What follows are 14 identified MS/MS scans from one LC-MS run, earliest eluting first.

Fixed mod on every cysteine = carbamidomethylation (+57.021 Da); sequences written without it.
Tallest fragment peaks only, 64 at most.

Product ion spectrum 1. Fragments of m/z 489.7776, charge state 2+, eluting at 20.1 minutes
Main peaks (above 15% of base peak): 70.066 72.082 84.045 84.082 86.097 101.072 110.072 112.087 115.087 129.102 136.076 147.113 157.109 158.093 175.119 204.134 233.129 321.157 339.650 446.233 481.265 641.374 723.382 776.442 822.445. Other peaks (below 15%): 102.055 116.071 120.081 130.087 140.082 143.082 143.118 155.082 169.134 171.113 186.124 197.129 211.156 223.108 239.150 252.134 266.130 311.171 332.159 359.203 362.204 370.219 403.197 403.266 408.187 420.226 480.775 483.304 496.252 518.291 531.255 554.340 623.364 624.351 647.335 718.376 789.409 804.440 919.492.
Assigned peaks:
ion	m/z
y1	175.119
y4	496.252
y6	723.382
y7	822.445
b3	370.219
b4	483.304
b5	554.340
b6	641.374
b7	804.440
y1-H2O	157.109
y1-NH3	158.093
y2-NH3	321.157
y3-NH3	408.187
b2-NH3	239.150
b6-H2O	623.364
b6-NH3	624.351
a7	776.442
precursor-H2O^2	480.775
precursor-NH3^2	481.265
V immonium	72.082
L/I immonium	86.097
R-NH3 immonium	112.087
Y immonium	136.076
First choice: RVNIASYR (confidence 99%)

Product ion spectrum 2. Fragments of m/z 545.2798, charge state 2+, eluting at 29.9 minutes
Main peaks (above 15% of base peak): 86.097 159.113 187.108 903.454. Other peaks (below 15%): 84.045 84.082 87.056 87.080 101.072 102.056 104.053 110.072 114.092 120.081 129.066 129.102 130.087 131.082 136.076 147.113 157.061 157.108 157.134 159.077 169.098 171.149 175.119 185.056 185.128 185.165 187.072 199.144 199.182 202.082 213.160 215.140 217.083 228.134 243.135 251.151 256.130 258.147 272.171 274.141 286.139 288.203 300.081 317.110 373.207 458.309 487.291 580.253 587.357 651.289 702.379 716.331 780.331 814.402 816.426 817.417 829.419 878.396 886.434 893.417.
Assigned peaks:
ion	m/z
y1	175.119
y2	288.203
y4	458.309
y5	587.357
y6	702.379
y7	816.426
y8	903.454
b2	187.108
b3	274.141
y1-H2O	157.108
y8-NH3	886.434
b2-H2O	169.098
b3-H2O	256.130
a2	159.113
internal EG-CO	159.077
internal EG	187.072
internal SN	202.082
internal SND	317.110
E-H2O immonium	84.045
L/I immonium	86.097
N immonium	87.056
E immonium	102.056
First choice: SVSNDEGLIR (confidence 99%)

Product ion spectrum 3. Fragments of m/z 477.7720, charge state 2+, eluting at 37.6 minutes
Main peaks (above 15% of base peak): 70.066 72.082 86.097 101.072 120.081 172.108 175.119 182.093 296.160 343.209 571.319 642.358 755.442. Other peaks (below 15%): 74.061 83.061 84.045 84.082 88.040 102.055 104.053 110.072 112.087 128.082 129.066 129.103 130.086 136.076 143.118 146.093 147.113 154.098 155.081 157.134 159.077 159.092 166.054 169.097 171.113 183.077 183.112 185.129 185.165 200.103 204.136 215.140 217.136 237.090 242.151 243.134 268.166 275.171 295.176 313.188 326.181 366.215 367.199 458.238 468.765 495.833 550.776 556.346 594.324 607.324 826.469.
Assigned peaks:
ion	m/z
y1	175.119
y3	343.209
y4	458.238
y5	571.319
y6	642.358
y7	755.442
b2	200.103
b3	313.188
y3-NH3	326.181
b2-H2O	182.093
b2-NH3	183.077
b3-H2O	295.176
b3-NH3	296.160
b4-H2O	366.215
b4-NH3	367.199
b6-H2O	594.324
a1	101.072
a2	172.108
precursor-H2O^2	468.765
internal AL-CO	157.134
internal PA	169.097
internal AL	185.129
P immonium	70.066
Q-NH3 immonium	84.045
L/I immonium	86.097
D immonium	88.040
R-NH3 immonium	112.087
First choice: QALALDPAR (confidence 99%)

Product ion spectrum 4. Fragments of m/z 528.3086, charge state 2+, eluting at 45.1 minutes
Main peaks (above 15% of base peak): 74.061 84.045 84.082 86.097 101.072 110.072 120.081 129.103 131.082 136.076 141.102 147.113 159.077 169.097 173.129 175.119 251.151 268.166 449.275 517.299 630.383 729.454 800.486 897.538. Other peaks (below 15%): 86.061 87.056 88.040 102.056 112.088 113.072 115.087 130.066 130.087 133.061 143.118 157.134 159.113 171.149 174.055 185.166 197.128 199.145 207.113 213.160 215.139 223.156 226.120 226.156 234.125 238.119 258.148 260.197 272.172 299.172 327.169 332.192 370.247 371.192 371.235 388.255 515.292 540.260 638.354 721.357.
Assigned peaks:
ion	m/z
y1	147.113
y2	260.197
y3	388.255
y4	517.299
y5	630.383
y6	729.454
y7	800.486
y8	897.538
y8^2	449.275
b2	159.077
b4	327.169
y1-H2O	129.103
y1-NH3	130.087
y3-H2O	370.247
b3-H2O	238.119
a2	131.082
a4	299.172
internal PA-CO	141.102
internal PA	169.097
internal VI-CO	185.166
internal VI	213.160
internal PAV	268.166
internal IEQ	371.192
internal PAVIEQ	638.354
T immonium	74.061
E-H2O immonium	84.045
K-NH3 immonium	84.082
L/I immonium	86.097
Q immonium	101.072
E immonium	102.056
First choice: GTPAVIEQIK (confidence 99%)

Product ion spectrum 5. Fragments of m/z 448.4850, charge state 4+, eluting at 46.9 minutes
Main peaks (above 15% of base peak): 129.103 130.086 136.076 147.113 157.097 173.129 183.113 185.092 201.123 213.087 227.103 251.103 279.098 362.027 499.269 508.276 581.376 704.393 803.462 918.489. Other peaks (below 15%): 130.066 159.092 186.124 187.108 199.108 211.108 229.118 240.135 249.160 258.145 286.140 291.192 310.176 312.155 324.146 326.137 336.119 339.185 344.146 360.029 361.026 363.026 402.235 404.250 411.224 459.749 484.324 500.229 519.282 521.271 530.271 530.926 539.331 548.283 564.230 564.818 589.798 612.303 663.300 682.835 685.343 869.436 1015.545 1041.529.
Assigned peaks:
ion	m/z
y1	147.113
y3	404.250
y4	519.282
y6	704.393
y7	803.462
y7^2	402.235
y8	918.489
y8^2	459.749
y9	1015.545
y9^2	508.276
y9^3	339.185
y10^2	564.818
b2	157.097
b3	286.140
b6	663.300
y1-NH3	130.086
y2-NH3^2	130.066
y9-H2O^2	499.269
b13-H2O^2	685.343
a2	129.103
a3	258.145
internal PD-CO	185.092
internal GK	186.124
internal VE-CO	201.123
internal VE-H2O	211.108
internal PD	213.087
internal VE	229.118
internal DY-CO	251.103
internal DY	279.098
internal PDV	312.155
internal EVD-H2O	326.137
internal EVD	344.146
internal PDVGKD	612.303
Y immonium	136.076
First choice: GVEVDYLPDVGKDKEK (confidence 99%)

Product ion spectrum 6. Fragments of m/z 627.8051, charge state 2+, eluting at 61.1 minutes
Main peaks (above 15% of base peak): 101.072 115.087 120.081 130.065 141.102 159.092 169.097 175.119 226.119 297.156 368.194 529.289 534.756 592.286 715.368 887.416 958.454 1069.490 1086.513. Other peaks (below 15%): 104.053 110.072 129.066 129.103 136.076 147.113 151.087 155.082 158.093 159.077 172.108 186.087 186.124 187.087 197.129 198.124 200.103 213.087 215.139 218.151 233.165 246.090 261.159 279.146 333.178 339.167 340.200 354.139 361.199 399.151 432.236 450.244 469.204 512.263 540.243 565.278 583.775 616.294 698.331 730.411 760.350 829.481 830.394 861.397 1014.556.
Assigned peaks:
ion	m/z
y1	175.119
y2	361.199
y3	432.236
y4	529.289
y5	715.368
y6	830.394
y7	887.416
y8	958.454
y9	1086.513
y10^2	592.286
b2	169.097
b3	297.156
b4	368.194
b6	540.243
y1-NH3	158.093
y4-NH3	512.263
y9-NH3	1069.490
y9-H2O^2	534.756
y10-NH3^2	583.775
b2-H2O	151.087
b3-H2O	279.146
a2	141.102
a4	340.200
internal AG	129.066
internal QA-CO	172.108
internal PQ-CO	198.124
internal QA	200.103
internal PQ	226.119
internal PQAGD	469.204
Q immonium	101.072
W immonium	159.092
First choice: APQAGDWPAWR (confidence 99%)
Probable second peptide in the scan: LFTEGESAWTGSPADDAK, charge 3, m/z 627.96; its peaks: y1 147.113, y2 218.151, b2 261.159, y3 333.178, y6 616.294, y8 760.350, y9 861.397

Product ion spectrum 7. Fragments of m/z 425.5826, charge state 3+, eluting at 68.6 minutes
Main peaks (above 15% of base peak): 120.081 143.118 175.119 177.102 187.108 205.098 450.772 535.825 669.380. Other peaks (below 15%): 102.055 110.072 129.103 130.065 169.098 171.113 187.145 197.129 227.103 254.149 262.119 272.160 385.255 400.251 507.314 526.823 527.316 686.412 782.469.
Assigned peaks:
ion	m/z
y1	175.119
y6	686.412
y7^2	400.251
y8^2	450.772
y9^2	507.314
y10^2	535.825
b2	205.098
b3	262.119
y6-NH3	669.380
y7-NH3	782.469
y10-H2O^2	526.823
y10-NH3^2	527.316
a2	177.102
internal GL-CO	143.118
internal GL	171.113
internal GLT-H2O	254.149
internal GLT	272.160
F immonium	120.081
First choice: GFGLTLGNALRR (confidence 99%)

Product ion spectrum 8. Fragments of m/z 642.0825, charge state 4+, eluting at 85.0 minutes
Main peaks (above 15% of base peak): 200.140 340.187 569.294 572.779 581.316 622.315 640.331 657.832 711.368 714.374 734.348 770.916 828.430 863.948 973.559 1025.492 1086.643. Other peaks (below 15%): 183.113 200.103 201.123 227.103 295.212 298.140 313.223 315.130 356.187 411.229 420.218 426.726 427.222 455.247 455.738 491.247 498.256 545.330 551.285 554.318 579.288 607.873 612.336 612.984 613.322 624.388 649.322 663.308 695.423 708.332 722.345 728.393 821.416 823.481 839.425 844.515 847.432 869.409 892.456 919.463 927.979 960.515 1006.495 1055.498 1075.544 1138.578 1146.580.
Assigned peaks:
ion	m/z
y5	581.316
y7^2	426.726
y8^2	491.247
y9^2	572.779
y10^2	622.315
y11^2	657.832
y12^2	714.374
y13^2	770.916
y14^2	828.430
y15^2	863.948
y16^2	927.979
b3	298.140
b4	411.229
b5	498.256
b6	569.294
b7	640.331
b8	711.368
b9	839.425
b11	1025.492
b12	1138.578
y11-NH3^2	649.322
y16-NH3^2	919.463
b6-H2O	551.285
b9-H2O	821.416
b10-H2O	892.456
a7	612.336
internal LS-H2O	183.113
internal AQ	200.103
internal LS	201.123
internal PE	227.103
internal QAD	315.130
internal PEL	340.187
internal PELS	427.222
First choice: APELSAAAQADLLAVYERDPATHR (confidence 85%) / PAELSAAAQADLLAVYERDPATHR (confidence 10%)
Two adjacent residues could be the other way round.

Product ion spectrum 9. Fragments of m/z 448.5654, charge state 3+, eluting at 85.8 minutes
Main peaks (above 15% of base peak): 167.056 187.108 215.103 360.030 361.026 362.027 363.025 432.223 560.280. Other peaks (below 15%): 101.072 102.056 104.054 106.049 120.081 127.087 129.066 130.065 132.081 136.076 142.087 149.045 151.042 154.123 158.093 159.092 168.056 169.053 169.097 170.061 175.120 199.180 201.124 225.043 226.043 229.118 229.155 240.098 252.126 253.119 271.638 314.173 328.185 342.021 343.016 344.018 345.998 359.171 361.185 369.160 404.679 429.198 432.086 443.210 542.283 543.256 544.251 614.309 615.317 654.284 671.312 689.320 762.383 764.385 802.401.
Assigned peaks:
ion	m/z
y1	175.120
y3	361.185
y4	432.223
y5	560.280
y6	689.320
y7	802.401
b2	215.103
b3	314.173
b4	429.198
b5	542.283
y1-NH3	158.093
y5-NH3	543.256
y5-H2O^2	271.638
y6-H2O	671.312
a2	187.108
internal VDL	328.185
Q immonium	101.072
E immonium	102.056
First choice: DVVDLLEQAGER (confidence 99%)

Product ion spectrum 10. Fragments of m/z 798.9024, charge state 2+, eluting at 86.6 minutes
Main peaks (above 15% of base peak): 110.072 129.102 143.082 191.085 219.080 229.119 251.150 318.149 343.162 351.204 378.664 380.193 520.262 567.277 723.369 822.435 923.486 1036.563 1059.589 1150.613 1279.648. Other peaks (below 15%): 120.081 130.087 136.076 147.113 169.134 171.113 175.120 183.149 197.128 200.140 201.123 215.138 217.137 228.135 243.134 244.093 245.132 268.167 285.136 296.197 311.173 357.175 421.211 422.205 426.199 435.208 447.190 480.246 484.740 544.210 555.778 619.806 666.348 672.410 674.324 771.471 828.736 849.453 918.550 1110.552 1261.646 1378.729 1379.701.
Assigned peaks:
ion	m/z
y1	147.113
y3	351.204
y4	480.246
y5	567.277
y6	666.348
y7	723.369
y8	822.435
y9	923.486
y10	1036.563
y11	1150.613
y12	1279.648
y13	1378.729
b2	219.080
b3	318.149
b4	447.190
b6	674.324
y1-H2O	129.102
y1-NH3	130.087
y12-H2O	1261.646
b5-NH3	544.210
a2	191.085
internal LT-H2O	197.128
internal NL-CO	200.140
internal TV	201.123
internal LT	215.138
internal NL	228.135
internal VE	229.119
internal EN	244.093
internal VEN	343.162
internal ENL	357.175
F immonium	120.081
First choice: SMVENLTVGVSEGFK (confidence 99%)

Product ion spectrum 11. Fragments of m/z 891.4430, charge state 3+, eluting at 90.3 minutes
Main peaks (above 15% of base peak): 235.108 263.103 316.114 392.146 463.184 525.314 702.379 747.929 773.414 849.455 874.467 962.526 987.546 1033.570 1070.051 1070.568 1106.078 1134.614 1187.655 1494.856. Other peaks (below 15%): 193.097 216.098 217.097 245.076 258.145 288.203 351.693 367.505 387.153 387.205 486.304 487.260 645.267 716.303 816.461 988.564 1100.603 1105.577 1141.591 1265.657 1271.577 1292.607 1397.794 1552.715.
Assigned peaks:
ion	m/z
y6	702.379
y6^2	351.693
y7	773.414
y7^2	387.205
y8	874.467
y9	987.546
y11	1187.655
y13	1397.794
y14	1494.856
y14^2	747.929
y15^2	816.461
y17^2	962.526
y19^2	1070.051
y20^2	1105.577
b2	263.103
b3	392.146
b4	463.184
y4-NH3	487.260
a2	235.108
internal SQ	216.098
internal DE	245.076
internal DEA	316.114
internal DEAA	387.153
y20^2+i	1106.078
First choice: FDEAASQYEHPPLSLLTAPTTVER (confidence 99%)

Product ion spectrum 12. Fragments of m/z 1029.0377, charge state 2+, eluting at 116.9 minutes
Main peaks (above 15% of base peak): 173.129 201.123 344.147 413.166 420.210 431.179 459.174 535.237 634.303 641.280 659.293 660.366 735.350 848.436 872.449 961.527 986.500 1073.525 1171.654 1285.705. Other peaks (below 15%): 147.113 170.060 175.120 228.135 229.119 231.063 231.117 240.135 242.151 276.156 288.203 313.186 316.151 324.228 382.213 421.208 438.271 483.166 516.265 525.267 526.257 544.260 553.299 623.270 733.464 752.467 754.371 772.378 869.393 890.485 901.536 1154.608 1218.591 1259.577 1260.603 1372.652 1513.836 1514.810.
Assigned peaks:
ion	m/z
y1	147.113
y2	276.156
y4	420.210
y5	535.237
y6	634.303
y7	735.350
y8	848.436
y9	961.527
y11	1171.654
y12	1285.705
y14	1513.836
b2	201.123
b3	316.151
b4	431.179
b5	544.260
b6	659.293
b7	772.378
y11-NH3	1154.608
b4-H2O	413.166
b5-H2O	526.257
b6-H2O	641.280
b7-H2O	754.371
b8-NH3	869.393
a2	173.129
a5	516.265
internal LN	228.135
internal LD	229.119
internal DD	231.063
internal PLL	324.228
internal LDD	344.147
internal LNPL	438.271
internal DDLD	459.174
First choice: SLDDLDLNPLLITVDGSEK (confidence 99%)

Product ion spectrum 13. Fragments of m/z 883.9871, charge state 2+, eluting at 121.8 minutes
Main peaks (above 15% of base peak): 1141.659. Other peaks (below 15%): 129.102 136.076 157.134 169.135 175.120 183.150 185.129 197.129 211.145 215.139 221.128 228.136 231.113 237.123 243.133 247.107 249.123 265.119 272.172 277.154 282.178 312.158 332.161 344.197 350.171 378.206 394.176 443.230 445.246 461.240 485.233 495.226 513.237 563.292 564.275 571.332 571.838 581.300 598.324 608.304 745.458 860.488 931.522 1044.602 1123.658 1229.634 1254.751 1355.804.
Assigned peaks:
ion	m/z
y1	175.120
y7	745.458
y8	860.488
y9	931.522
y10	1044.602
y11	1141.659
y11^2	571.332
y12	1254.751
y13	1355.804
b2	265.119
b4	513.237
y11-H2O	1123.658
b2-H2O	247.107
b3-H2O	394.176
b4-H2O	495.226
b5-H2O	608.304
a2	237.123
internal IA-CO	157.134
internal LP-CO	183.150
internal IA	185.129
internal TL-H2O	197.129
internal LP	211.145
internal TL	215.139
internal TF-CO	221.128
internal TF-H2O	231.113
internal TF	249.123
internal TFT-H2O	332.161
internal TFT	350.171
Y immonium	136.076
y11^2+i	571.838
First choice: YTFTLPIADATVSLVR (confidence 99%)

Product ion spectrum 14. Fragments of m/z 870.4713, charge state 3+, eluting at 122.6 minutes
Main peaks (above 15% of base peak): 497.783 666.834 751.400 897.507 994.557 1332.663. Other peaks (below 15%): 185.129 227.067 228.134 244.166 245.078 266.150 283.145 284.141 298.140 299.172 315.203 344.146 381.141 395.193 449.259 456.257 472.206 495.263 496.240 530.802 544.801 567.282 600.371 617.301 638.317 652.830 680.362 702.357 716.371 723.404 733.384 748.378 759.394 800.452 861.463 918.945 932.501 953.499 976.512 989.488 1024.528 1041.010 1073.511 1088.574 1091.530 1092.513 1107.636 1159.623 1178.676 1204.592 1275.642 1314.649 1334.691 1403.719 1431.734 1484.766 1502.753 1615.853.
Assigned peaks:
ion	m/z
y2	244.166
y3	315.203
y6	600.371
y8	800.452
y9	897.507
y9^2	449.259
y10	994.557
y10^2	497.783
y11	1107.636
y12	1178.676
b2	245.078
b3	344.146
b10	1204.592
b11	1275.642
b11^2	638.317
b12	1332.663
b12^2	666.834
b13	1431.734
b13^2	716.371
b14	1502.753
b15	1615.853
b2-H2O	227.067
b9-H2O	1073.511
b12-H2O	1314.649
b14-H2O	1484.766
internal IA	185.129
internal AGV	228.134
internal PPA	266.150
internal PW	284.141
internal PAE	298.140
internal AGVA	299.172
internal PPAE	395.193
internal PPAET	496.240
internal PPAETA	567.282
internal PWVHLD	748.378
First choice: EDVPWVHLDIAGVALPPAETALAPK (confidence 99%)

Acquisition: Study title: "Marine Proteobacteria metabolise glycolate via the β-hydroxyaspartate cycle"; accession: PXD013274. This sample is of Paracoccus denitrificans PD1222 origin. The sample: strain: PD1222; material: cells; time: mid-exponential phase; extract: SDS lysate, tryptic peptides (SP3). The digestion used trypsin. The spectra were recorded on Q Exactive.